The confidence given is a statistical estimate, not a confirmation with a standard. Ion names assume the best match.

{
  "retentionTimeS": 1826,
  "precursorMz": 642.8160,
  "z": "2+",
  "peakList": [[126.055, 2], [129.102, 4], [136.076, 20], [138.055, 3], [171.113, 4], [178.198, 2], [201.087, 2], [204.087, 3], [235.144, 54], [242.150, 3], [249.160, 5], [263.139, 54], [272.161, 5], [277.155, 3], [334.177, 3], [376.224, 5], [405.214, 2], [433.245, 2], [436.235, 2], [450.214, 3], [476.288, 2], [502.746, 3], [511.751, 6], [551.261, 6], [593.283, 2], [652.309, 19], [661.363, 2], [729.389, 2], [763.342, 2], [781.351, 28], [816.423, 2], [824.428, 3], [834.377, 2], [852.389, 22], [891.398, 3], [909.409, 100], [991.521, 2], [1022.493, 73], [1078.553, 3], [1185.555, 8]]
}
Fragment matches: y9 (909.409); y10 (1022.493); b2 (263.139); a2 (235.144); y7 (781.351); y8 (852.389); immonium Y (136.076); y6 (652.309); y11 (1185.555); y5 (551.261); y10^2 (511.751); int. YL-28 (249.160); b3 (376.224); int. LG (171.113); int. LGA (242.150); y4 (450.214); b10 (1078.553); y9-18 (891.398); int. YL (277.155); y10-18^2 (502.746); int. YLG (334.177); y8-18 (834.377); int. YLGA (405.214); y7-18 (763.342); b4 (433.245); b9 (991.521); y11^2 (593.283); int. AE (201.087)
Candidate: VYLGAETTRSMG
Match probability: 0.99
PTMs: none
Calculated mass: 1283.6180 Da
Error: -0.4 ppm
Share of listed intensity explained: 93%
Bonds covered: 10 of 11
From protein: Photosystem I iron-sulfur center (psaC, Q6YXQ2)
Position in protein: 67-78
Organism: Physcomitrium patens
Neutral mass: 1283.617 Da
Residues whose order the peaks leave open: M11-G12

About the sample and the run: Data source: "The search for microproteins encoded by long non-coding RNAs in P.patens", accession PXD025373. Sample species: Physcomitrium patens. The sample: material: gametophore; extract: endogenous peptides. No protease was used to prepare these peptides. Spectra were recorded on Q Exactive HF using HCD fragmentation.